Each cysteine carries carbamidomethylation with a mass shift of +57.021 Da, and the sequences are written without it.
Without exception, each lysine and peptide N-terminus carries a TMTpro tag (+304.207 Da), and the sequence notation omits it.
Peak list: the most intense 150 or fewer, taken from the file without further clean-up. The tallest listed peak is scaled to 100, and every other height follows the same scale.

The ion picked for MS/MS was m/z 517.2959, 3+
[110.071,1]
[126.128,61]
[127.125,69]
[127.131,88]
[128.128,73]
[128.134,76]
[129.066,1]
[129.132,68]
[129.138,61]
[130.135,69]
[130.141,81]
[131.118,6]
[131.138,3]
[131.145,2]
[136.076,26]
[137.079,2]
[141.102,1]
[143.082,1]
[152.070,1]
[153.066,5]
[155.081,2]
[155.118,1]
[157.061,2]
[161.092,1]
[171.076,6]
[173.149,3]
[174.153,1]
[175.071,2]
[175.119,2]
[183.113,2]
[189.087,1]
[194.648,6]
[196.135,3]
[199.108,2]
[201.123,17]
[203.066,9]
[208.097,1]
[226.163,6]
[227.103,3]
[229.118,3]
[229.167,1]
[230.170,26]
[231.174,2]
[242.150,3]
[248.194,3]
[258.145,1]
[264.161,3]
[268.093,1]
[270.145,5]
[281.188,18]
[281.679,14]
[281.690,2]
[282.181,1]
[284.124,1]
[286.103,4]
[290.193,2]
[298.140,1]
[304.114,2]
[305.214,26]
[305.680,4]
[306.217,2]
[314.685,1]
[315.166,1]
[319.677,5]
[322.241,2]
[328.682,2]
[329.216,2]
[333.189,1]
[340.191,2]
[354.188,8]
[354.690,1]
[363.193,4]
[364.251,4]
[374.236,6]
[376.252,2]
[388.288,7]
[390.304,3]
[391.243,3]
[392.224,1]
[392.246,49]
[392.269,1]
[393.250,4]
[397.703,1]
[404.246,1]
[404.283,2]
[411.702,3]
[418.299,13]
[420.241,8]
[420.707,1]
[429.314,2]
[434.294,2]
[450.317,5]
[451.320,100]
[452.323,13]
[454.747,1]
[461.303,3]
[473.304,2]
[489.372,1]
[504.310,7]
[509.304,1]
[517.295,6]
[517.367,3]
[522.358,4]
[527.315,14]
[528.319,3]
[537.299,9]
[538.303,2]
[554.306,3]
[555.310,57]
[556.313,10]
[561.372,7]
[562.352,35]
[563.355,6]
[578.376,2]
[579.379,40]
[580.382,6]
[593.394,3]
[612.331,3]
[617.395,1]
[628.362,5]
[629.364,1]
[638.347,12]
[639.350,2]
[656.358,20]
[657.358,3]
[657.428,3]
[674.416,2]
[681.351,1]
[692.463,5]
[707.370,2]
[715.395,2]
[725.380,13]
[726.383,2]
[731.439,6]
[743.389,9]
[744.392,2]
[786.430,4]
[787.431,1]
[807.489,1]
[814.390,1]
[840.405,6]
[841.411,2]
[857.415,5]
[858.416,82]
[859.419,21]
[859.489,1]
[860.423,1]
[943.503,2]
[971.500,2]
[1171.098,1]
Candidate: SYTSDLQK, probability 0.99
Molecular formula: C56[13C]14H114N12[15N]4O22 | Monoisotopic mass: 1548.8645 Da | Backbone bonds with an ion: 7 of 7 | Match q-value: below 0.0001 | Protein's organism: Homo sapiens | Precursor neutral mass: 1548.866 Da | Residues whose order the peaks leave open: none
Peak identities: 126.13 = reporter ion, 127.13 = reporter ion, 127.13 = reporter ion, 128.13 = reporter ion, 128.13 = reporter ion, 129.13 = reporter ion, 129.14 = reporter ion, 130.14 = reporter ion, 130.14 = reporter ion, 131.14 = reporter ion, 131.15 = reporter ion, 136.08 = imm Y, 137.08 = imm Y+i, 161.09 = int TS-CO, 171.08 = int TS-H2O, 175.07 = int SD-CO, 189.09 = int TS, 201.12 = int DL-CO, 203.07 = int SD, 226.16 = y1(2+), 229.12 = int DL, 242.15 = int LQ, 281.68 = y2-NH3(2+), 282.18 = y2-NH3(2+)+i, 286.10 = int TSD-H2O, 290.19 = y2(2+), 304.11 = int TSD, 305.21 = cleaved tag, 306.22 = cleaved tag+i, 364.25 = a1, 392.25 = b1, 393.25 = b1+i, 404.25 = y4(2+), 434.29 = y1-NH3, 451.32 = y1, 452.32 = y1+i, 517.30 = parent(3+), 527.32 = a2, 528.32 = a2+i, 537.30 = b2-H2O, 538.30 = b2-H2O+i, 555.31 = b2, 556.31 = b2+i, 561.37 = y2-H2O, 562.35 = y2-NH3, 563.36 = y2-NH3+i, 579.38 = y2, 580.38 = y2+i, 628.36 = a3, 629.36 = a3+i, 638.35 = b3-H2O, 639.35 = b3-H2O+i, 656.36 = b3, 657.36 = b3+i, 692.46 = y3, 715.40 = a4, 725.38 = b4-H2O, 726.38 = b4-H2O+i, 743.39 = b4, 744.39 = b4+i, 807.49 = y4, 840.41 = b5-H2O, 841.41 = b5-H2O+i, 858.42 = b5, 859.42 = b5+i, 860.42 = b5+2i, 943.50 = a6, 971.50 = b6

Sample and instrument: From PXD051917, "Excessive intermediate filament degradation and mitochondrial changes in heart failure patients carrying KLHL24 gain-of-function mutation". Material from Homo sapiens was analysed. The protease used was trypsin. Instrument and fragmentation method: Orbitrap Exploris 480, HCD.